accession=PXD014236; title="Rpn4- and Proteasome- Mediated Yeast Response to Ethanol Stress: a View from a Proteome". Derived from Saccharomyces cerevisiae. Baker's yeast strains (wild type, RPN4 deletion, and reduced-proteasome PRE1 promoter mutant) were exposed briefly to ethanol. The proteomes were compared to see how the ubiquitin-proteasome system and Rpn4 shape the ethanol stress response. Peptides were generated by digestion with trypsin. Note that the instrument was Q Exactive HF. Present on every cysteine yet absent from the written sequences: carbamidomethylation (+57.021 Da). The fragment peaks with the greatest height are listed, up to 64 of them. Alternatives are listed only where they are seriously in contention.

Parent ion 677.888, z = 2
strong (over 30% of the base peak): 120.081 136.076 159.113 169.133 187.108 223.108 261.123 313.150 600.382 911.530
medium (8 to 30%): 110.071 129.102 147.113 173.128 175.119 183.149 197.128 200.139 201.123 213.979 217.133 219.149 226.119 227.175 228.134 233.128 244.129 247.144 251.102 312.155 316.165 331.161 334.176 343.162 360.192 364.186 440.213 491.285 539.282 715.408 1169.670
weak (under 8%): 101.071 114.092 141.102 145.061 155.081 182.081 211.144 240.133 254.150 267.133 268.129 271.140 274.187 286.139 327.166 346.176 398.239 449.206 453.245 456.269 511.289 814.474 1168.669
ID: SVGSIPVDQVVVR
Confidence in the match: 0.99
Matched intensity: 42%
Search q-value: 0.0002
From protein: DNA-directed RNA polymerase II subunit RPB3 (RPB3, P16370)
Organism: Saccharomyces cerevisiae
Residues whose order the peaks leave open: S1-V2, Q9-V11
Interpreted peaks:
Imm-Q	101.071
a2	159.113
y1	175.119
b2	187.108
b3-H2O	226.119
b3	244.129
y2	274.187
internal PVD	312.155
b4-H2O	313.150
b4	331.161
internal VDQ	343.162
internal PVDQ	440.213
y8(2+)	456.269
internal PVDQV	539.282
y5	600.382
y6	715.408
y7	814.474
y8	911.530
y11	1168.669
y11 13C	1169.670